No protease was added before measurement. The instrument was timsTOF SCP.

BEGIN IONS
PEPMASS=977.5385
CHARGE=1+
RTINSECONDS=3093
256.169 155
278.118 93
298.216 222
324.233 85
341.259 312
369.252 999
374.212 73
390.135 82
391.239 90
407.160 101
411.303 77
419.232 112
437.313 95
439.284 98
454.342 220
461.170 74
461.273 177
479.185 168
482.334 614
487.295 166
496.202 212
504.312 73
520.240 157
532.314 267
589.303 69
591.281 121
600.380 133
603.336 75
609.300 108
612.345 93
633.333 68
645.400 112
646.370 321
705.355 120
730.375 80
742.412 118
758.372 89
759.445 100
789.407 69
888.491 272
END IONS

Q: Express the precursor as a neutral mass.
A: The m/z less the proton mass (1.00728), all multiplied by 1, is 976.531 Da.

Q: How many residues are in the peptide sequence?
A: Length: 9 residues.

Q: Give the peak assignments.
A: 496.202 = y4 | 609.300 = y5 +I | 256.169 = b3 +ALA | 369.252 = b4 +L | 482.334 = b5 +I | 645.400 = b6 +Y | 759.445 = b7 +N | 888.491 = b8 +E | 479.185 = y4-NH3 | 591.281 = y5-H2O | 705.355 = y6-NH3 | 742.412 = b7-NH3 | 341.259 = a4 | 454.342 = a5 | 278.118 = internal YN | 298.216 = internal LAL | 407.160 = internal YNE | 411.303 = internal LALI | 461.273 = internal ALIY | 520.240 = internal IYNE

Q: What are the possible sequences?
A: ALALIYNEA [99%]